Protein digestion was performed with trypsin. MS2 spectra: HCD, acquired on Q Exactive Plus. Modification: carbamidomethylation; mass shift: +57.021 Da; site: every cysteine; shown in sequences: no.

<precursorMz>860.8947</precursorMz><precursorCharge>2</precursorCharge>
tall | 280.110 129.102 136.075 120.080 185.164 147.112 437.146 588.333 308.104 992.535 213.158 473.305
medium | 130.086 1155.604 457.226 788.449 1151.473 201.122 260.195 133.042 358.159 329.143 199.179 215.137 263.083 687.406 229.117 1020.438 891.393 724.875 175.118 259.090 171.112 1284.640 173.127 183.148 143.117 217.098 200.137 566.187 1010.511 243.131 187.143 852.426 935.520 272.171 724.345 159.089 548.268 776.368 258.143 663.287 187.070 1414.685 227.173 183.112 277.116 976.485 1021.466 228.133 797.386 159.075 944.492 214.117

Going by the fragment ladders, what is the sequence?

The precursor is at m/z 860.8947, its charge is 2+, and its neutral mass is 1719.775 Da.

From a start of water plus a proton (19.018), the y ions read from the C-terminal end:
y1 147.112: +128.094 = K
y2 260.195: +113.083 = L/I
y4 473.305: +213.110 = a gap that fits G + R, or N + V (order open)
y5 588.333: +115.028 = D
y6 687.406: +99.073 = V
y7 788.449: +101.043 = T
y8 935.520: +147.071 = F
y9 992.535: +57.015 = G
y10 1155.604: +163.069 = Y
y11 1284.640: +129.036 = E
End of the y ladder to MH+: 436.14 = a gap of unknown composition

b ions in order from the N-terminus, measured from a proton (1.007):
b2 308.104: +307.097 = a gap that fits C(+57.02) + F (order open)
b3 437.146: +129.042 = E
b4 566.187: +129.041 = E

Together the steps give {307.097}EEYGFTVD{213.110}LK, with each open stretch written as its mass. L stands for leucine or isoleucine, which have the same mass.

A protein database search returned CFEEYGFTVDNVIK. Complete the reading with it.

307.097 = C[Carbamidomethyl]F (calculated 307.099)
213.110 = NV (calculated 213.111)
The peptide's calculated mass is 1719.781 Da.

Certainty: 99%
Fragment ions: 147.11 y1 +K | 260.20 y2 +I | 473.31 y4 +NV | 588.33 y5 +D | 687.41 y6 +V | 788.45 y7 +T | 935.52 y8 +F | 992.54 y9 +G | 1155.60 y10 +Y | 1284.64 y11 +E | 308.10 b2 +CF | 437.15 b3 +E | 566.19 b4 +E | 129.10 y1-H2O | 130.09 y1-NH3 | 133.04 a1 | 280.11 a2 | 173.13 TV-CO internal | 183.11 TV-H2O internal | 185.16 VI-CO internal | 201.12 TV internal | 213.16 VI internal | 214.12 NV internal | 259.09 EE internal | 277.12 FE internal | 329.14 VDN internal | 120.08 imm F | 136.08 imm Y